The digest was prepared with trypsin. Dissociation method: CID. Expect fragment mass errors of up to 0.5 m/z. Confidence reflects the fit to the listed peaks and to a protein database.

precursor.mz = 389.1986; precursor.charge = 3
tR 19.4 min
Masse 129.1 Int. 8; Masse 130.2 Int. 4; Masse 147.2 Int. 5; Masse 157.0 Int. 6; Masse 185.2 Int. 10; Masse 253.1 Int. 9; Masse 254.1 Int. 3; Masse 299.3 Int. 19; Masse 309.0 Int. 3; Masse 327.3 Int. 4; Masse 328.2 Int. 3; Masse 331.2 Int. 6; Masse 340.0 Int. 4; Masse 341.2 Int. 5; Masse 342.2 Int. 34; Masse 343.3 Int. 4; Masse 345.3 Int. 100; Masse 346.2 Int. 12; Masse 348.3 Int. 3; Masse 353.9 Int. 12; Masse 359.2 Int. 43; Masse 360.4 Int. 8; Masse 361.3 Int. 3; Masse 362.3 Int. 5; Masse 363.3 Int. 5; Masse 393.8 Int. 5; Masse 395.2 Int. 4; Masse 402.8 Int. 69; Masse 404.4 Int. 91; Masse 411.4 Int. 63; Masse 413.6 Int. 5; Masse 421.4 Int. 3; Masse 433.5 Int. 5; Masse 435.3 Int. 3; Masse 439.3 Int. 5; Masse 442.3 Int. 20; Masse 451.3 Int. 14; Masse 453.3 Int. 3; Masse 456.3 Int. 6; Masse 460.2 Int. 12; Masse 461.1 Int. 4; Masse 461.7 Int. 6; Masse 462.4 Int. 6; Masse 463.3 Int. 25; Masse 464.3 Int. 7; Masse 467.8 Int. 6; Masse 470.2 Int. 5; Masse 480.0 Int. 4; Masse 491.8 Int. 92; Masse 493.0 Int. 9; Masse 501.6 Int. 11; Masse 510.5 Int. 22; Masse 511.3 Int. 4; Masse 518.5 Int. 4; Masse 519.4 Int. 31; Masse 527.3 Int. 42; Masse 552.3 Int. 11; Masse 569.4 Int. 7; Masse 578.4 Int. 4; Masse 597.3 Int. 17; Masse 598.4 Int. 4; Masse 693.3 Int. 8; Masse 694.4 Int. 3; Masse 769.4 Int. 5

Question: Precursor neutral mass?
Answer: Neutral mass: 1164.574 Da; formula: (m/z − 1.00728) × 3.

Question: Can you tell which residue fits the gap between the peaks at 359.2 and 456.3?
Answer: A residue mass of 97.1, that of proline (P), matches the observed gap of 97.1.

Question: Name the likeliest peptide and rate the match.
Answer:
- KDDPLHDPTK (confidence 0.99)

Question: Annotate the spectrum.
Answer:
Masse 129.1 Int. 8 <y1-H2O>; Masse 130.2 Int. 4 <unassigned>; Masse 147.2 Int. 5 <y1>; Masse 157.0 Int. 6 <unassigned>; Masse 185.2 Int. 10 <unassigned>; Masse 253.1 Int. 9 <unassigned>; Masse 254.1 Int. 3 <unassigned>; Masse 299.3 Int. 19 <y5^2>; Masse 309.0 Int. 3 <unassigned>; Masse 327.3 Int. 4 <y3-H2O>; Masse 328.2 Int. 3 <unassigned>; Masse 331.2 Int. 6 <a3>; Masse 340.0 Int. 4 <unassigned>; Masse 341.2 Int. 5 <unassigned>; Masse 342.2 Int. 34 <b3-NH3>; Masse 343.3 Int. 4 <unassigned>; Masse 345.3 Int. 100 <y3>; Masse 346.2 Int. 12 <unassigned>; Masse 348.3 Int. 3 <unassigned>; Masse 353.9 Int. 12 <b6^2>; Masse 359.2 Int. 43 <b3>; Masse 360.4 Int. 8 <unassigned>; Masse 361.3 Int. 3 <unassigned>; Masse 362.3 Int. 5 <unassigned>; Masse 363.3 Int. 5 <unassigned>; Masse 393.8 Int. 5 <unassigned>; Masse 395.2 Int. 4 <unassigned>; Masse 402.8 Int. 69 <unassigned>; Masse 404.4 Int. 91 <y7^2>; Masse 411.4 Int. 63 <b7^2>; Masse 413.6 Int. 5 <unassigned>; Masse 421.4 Int. 3 <unassigned>; Masse 433.5 Int. 5 <unassigned>; Masse 435.3 Int. 3 <unassigned>; Masse 439.3 Int. 5 <unassigned>; Masse 442.3 Int. 20 <y4-H2O>; Masse 451.3 Int. 14 <unassigned>; Masse 453.3 Int. 3 <unassigned>; Masse 456.3 Int. 6 <b4>; Masse 460.2 Int. 12 <y4>; Masse 461.1 Int. 4 <y4 iso1>; Masse 461.7 Int. 6 <y8^2>; Masse 462.4 Int. 6 <unassigned>; Masse 463.3 Int. 25 <unassigned>; Masse 464.3 Int. 7 <unassigned>; Masse 467.8 Int. 6 <unassigned>; Masse 470.2 Int. 5 <unassigned>; Masse 480.0 Int. 4 <unassigned>; Masse 491.8 Int. 92 <unassigned>; Masse 493.0 Int. 9 <unassigned>; Masse 501.6 Int. 11 <unassigned>; Masse 510.5 Int. 22 <b9^2 or y9-H2O^2>; Masse 511.3 Int. 4 <unassigned>; Masse 518.5 Int. 4 <unassigned>; Masse 519.4 Int. 31 <y9^2>; Masse 527.3 Int. 42 <unassigned>; Masse 552.3 Int. 11 <b5-NH3>; Masse 569.4 Int. 7 <b5>; Masse 578.4 Int. 4 <unassigned>; Masse 597.3 Int. 17 <y5>; Masse 598.4 Int. 4 <y5 iso1>; Masse 693.3 Int. 8 <y6-NH3>; Masse 694.4 Int. 3 <y6-NH3 iso1>; Masse 769.4 Int. 5 <unassigned>

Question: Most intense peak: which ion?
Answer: The signal at m/z 345.3 is annotated y3: the last 3 residues (PTK), charge 1+.

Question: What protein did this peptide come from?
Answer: Protein shisa-9 (Shisa9, Q9CZN4, Mus musculus), residues 138 to 147 (not unique: other genes encoding it, 1).